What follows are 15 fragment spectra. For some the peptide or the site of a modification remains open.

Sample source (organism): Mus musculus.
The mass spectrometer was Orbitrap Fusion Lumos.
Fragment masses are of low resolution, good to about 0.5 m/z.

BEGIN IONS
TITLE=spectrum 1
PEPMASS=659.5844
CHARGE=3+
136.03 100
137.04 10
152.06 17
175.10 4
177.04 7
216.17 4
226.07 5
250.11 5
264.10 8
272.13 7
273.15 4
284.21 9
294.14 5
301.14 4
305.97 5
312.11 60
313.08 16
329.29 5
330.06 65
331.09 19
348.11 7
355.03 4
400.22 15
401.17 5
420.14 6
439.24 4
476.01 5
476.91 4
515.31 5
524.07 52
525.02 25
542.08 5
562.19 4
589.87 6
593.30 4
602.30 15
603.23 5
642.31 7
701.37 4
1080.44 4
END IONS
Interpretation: RHS[Phospho]TEGEEGDVS[Phospho]DVGSR (unlikely) / RHST[Phospho]EGEEGDVS[Phospho]DVGSR (unlikely) / RHS[Phospho]TEGEEGDVSDVGS[Phospho]R (unlikely) / RHST[Phospho]EGEEGDVSDVGS[Phospho]R (unlikely)
The doubt is over which residue is modified.
From protein: F-box only protein 41 (Fbxo41, Q6NS60)
Fragment matches for the leading candidate:
m/z 602.30: y6-H3PO4
m/z 400.22: y4-H2O or y7 2+
m/z 589.87: b10 2+
m/z 294.14: b2
m/z 515.31: y5-H2O
m/z 603.23: y6-H3PO4 iso1
m/z 301.14: y3-H2O
m/z 175.10: y1
m/z 1080.44: b10-H3PO4
m/z 439.24: b7 2+
m/z 562.19: b4
m/z 701.37: y7-H3PO4
m/z 593.30: b5-H3PO4

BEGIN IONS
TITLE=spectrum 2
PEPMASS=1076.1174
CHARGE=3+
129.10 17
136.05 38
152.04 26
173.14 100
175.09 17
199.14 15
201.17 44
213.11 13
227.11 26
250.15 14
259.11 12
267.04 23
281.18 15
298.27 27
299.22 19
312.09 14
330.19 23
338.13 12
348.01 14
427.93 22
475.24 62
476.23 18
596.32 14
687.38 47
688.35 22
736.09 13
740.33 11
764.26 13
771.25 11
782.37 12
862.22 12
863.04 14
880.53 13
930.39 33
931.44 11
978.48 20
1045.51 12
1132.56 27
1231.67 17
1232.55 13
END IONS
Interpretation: none found

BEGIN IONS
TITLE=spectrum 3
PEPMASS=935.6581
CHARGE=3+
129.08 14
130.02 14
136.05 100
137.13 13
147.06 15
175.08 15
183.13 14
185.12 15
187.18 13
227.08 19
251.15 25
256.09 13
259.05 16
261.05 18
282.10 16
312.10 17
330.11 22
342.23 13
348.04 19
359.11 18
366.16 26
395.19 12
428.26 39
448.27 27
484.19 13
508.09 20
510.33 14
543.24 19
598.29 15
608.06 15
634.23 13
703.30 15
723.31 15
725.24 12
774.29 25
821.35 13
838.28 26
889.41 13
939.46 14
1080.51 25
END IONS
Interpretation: IHDLEDDLEMS[Phospho]S[Phospho]DASDAS[Phospho]GEEGSR (unlikely) / IHDLEDDLEMSS[Phospho]DAS[Phospho]DAS[Phospho]GEEGSR (unlikely) / IHDLEDDLEMS[Phospho]SDAS[Phospho]DAS[Phospho]GEEGSR (unlikely)
The doubt is over which residue is modified.
From protein: General transcription factor IIF subunit 1 (Gtf2f1, Q3THK3)
Fragment matches for the leading candidate:
m/z 448.27: y4
m/z 838.28: b7
m/z 366.16: b3
m/z 251.15: b2
m/z 1080.51: b9
m/z 774.29: y8-H3PO4
m/z 703.30: y7-H3PO4
m/z 175.08: y1
m/z 723.31: b6
m/z 634.23: y6
m/z 889.41: y9-H3PO4

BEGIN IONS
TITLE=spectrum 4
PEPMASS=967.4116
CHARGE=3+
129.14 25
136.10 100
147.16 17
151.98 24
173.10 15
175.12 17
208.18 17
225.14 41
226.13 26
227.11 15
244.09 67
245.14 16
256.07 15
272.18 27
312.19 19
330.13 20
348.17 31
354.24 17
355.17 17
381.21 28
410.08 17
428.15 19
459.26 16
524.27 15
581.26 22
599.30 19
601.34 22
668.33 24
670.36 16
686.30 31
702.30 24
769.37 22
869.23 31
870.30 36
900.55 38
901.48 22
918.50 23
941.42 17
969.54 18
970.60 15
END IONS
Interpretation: SHSESASPSALSSS[Phospho]PNNLS[Phospho]PTGWSQPK (possible) / SHSESASPSALS[Phospho]SSPNNLS[Phospho]PTGWSQPK (unlikely) / SHSESASPSALSS[Phospho]SPNNLS[Phospho]PTGWSQPK (unlikely)
The doubt is over which residue is modified.
Fragment matches for the leading candidate:
m/z 244.09: y2
m/z 225.14: b2
m/z 900.55: y8
m/z 870.30: b9
m/z 686.30: b7
m/z 129.14: y1-H2O
m/z 668.33: b7-H2O
m/z 702.30: y6
m/z 581.26: b6-H2O
m/z 901.48: y8 iso1
m/z 599.30: b6
m/z 312.19: b3
m/z 969.54: y9-H3PO4
m/z 147.16: y1
m/z 354.24: y3-H2O
m/z 941.42: b10
m/z 459.26: y4

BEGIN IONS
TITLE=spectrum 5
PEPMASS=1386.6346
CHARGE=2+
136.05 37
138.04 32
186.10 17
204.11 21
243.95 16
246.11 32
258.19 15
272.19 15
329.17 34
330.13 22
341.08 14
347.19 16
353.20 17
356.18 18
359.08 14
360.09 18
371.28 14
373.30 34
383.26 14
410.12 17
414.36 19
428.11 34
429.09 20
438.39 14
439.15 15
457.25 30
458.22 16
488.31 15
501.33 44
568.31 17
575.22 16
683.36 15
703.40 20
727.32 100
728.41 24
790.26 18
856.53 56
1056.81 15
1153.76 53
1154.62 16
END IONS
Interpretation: no peptide assigned

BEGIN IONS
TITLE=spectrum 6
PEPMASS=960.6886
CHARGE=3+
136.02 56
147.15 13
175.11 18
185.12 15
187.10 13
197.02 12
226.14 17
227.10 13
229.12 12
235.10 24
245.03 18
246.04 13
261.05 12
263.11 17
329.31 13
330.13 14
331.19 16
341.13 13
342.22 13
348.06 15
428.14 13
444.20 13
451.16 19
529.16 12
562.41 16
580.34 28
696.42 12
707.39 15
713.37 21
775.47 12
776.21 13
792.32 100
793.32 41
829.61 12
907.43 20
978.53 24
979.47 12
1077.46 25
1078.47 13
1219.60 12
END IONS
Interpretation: DFS[Phospho]SQDS[Phospho]FDDELDAAVADPDEFER (unlikely) / DFS[Phospho]S[Phospho]QDSFDDELDAAVADPDEFER (unlikely) / DFSS[Phospho]QDS[Phospho]FDDELDAAVADPDEFER (unlikely)
The doubt is over which residue is modified.
From protein: Cytosolic phospholipase A2 (Pla2g4a, P47713)
Fragment matches for the leading candidate:
m/z 792.32: y6
m/z 793.32: y6 iso1
m/z 580.34: y4
m/z 1077.46: y9
m/z 978.53: y8 or b17-H2O 2+
m/z 235.10: a2
m/z 907.43: y7
m/z 451.16: y3
m/z 175.11: y1
m/z 245.03: b2-H2O
m/z 263.11: b2
m/z 226.14: y3 2+
m/z 348.06: y5 2+
m/z 1078.47: y9 iso1
m/z 1219.60: y11

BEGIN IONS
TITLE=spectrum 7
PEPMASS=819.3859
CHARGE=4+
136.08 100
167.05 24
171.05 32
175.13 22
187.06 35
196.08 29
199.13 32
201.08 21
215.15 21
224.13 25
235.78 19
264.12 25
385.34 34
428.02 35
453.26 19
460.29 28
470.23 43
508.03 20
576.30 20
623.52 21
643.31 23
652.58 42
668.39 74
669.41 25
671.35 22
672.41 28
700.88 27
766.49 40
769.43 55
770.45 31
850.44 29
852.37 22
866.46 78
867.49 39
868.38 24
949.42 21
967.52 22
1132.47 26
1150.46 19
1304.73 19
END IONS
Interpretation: no confident match

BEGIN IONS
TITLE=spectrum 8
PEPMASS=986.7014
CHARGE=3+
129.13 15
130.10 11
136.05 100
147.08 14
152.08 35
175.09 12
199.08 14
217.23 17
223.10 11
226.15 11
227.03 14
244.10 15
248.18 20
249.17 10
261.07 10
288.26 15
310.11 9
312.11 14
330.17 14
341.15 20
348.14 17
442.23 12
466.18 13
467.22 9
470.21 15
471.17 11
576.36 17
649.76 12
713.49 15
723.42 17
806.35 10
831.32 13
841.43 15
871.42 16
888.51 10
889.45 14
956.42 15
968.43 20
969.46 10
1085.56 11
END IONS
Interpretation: unidentified

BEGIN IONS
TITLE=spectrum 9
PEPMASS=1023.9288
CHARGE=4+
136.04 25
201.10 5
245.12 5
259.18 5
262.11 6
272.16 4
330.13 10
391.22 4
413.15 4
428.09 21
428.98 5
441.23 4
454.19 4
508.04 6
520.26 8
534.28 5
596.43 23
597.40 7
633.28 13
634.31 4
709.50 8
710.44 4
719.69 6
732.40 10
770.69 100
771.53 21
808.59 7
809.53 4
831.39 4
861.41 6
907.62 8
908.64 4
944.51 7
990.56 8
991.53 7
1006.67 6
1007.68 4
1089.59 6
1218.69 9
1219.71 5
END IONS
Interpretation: unknown

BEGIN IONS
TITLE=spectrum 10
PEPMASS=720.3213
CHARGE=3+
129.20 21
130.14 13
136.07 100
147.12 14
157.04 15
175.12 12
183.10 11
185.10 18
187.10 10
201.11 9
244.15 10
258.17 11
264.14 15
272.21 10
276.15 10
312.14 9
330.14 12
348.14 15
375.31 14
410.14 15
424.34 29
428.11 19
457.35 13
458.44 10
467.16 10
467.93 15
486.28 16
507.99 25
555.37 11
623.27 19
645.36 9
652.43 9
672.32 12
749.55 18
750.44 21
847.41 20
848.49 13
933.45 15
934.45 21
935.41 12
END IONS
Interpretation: LSPAKS[Phospho]PSLS[Phospho]PSPPS[Phospho]PIEK (possible) / LS[Phospho]PAKSPSLS[Phospho]PSPPS[Phospho]PIEK (unlikely) / LSPAKS[Phospho]PS[Phospho]LSPSPPS[Phospho]PIEK (unlikely) / LS[Phospho]PAKS[Phospho]PSLSPSPPS[Phospho]PIEK (unlikely)
The doubt is over which residue is modified.
From protein: Microtubule-associated protein 1B (Map1b, P14873)
Fragment matches for the leading candidate:
m/z 424.34: y7 2+
m/z 934.45: y8
m/z 750.44: y6 or b8-H3PO4
m/z 847.41: y7
m/z 486.28: y4
m/z 147.12: y1
m/z 935.41: y8 iso1
m/z 555.37: y5-H3PO4
m/z 183.10: b2-H2O
m/z 258.17: y2-H2O
m/z 276.15: y2
m/z 201.11: b2
m/z 652.43: y6-H3PO4

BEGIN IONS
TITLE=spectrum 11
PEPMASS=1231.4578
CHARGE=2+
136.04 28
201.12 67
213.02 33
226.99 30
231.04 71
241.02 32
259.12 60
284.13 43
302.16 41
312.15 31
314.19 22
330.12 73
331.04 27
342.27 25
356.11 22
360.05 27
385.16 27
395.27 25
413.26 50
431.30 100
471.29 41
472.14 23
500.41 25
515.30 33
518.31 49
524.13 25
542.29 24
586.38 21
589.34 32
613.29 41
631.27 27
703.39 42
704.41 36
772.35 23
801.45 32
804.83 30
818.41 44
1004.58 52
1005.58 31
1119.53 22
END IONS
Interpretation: AETEEAEEPEEDGEDNASGSAS[Phospho]K via the M+1 peak (probable) / AETEEAEEPEEDGEDNASGS[Phospho]ASK via the M+1 peak (unlikely)
The doubt is over which residue is modified.
Modifications: phosphorylation on S22
From protein: Microtubule-associated protein 1B (Map1b, P14873)
Order not shown by the fragments: A1-E2, E4-A6, E7-D15, N16-S20, S22-K23
Fragment matches for the leading candidate:
m/z 431.30: b4 or y5-H3PO4
m/z 201.12: b2
m/z 1004.58: y11-H3PO4
m/z 413.26: b4-H2O
m/z 518.31: y6-H3PO4
m/z 818.41: y9-H3PO4
m/z 284.13: b3-H2O
m/z 703.39: y8-H3PO4
m/z 302.16: b3
m/z 613.29: b6-H2O
m/z 589.34: y7-H3PO4
m/z 801.45: y8
m/z 1005.58: y11-H3PO4 iso1
m/z 631.27: b6
m/z 385.16: y3
m/z 542.29: b5-H2O
m/z 1119.53: y12-H3PO4
m/z 314.19: y2

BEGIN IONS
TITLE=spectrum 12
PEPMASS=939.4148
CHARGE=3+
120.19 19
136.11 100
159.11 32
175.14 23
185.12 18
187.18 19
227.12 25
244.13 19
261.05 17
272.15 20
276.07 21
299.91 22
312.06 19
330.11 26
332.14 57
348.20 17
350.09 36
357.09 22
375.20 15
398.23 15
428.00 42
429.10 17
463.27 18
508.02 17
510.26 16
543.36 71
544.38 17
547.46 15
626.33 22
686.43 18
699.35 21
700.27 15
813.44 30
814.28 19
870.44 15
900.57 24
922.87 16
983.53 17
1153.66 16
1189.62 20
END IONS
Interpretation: no reliable match

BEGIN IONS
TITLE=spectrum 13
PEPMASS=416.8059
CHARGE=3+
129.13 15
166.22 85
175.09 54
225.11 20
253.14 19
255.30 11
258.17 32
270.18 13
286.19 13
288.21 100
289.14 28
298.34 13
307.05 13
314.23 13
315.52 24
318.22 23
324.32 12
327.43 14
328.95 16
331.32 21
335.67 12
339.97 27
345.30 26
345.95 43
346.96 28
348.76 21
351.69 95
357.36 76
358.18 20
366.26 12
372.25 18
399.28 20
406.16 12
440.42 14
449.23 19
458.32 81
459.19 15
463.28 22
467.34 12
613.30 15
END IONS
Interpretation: HSDT[Phospho]DS[Phospho]DRR (possible) / HS[Phospho]DTDS[Phospho]DRR (unlikely)
The doubt is over which residue is modified.
From protein: Translocation protein SEC62 (Sec62, Q8BU14)
Fragment matches for the leading candidate:
m/z 166.22: y2 2+
m/z 175.09: y1
m/z 258.17: y4-H3PO4 2+
m/z 339.97: b3
m/z 331.32: y2
m/z 225.11: b2
m/z 613.30: y4
m/z 307.05: y4 2+
m/z 314.23: y2-NH3

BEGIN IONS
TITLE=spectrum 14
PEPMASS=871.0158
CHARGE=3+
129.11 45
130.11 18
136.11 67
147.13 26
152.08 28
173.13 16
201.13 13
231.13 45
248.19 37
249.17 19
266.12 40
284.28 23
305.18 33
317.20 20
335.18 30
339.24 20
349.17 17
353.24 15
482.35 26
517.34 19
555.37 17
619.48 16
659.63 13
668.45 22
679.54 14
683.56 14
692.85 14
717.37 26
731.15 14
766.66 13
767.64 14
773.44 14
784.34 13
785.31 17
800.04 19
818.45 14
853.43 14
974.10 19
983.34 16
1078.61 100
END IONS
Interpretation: unknown

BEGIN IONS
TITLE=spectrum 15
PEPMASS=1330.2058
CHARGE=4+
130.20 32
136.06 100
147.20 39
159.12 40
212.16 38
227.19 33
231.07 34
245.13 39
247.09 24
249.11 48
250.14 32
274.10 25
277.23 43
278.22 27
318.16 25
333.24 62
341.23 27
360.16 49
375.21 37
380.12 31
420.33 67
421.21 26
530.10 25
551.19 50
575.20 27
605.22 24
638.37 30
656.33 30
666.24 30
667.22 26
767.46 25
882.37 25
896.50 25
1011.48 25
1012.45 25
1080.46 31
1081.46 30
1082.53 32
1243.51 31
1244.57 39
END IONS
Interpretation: none found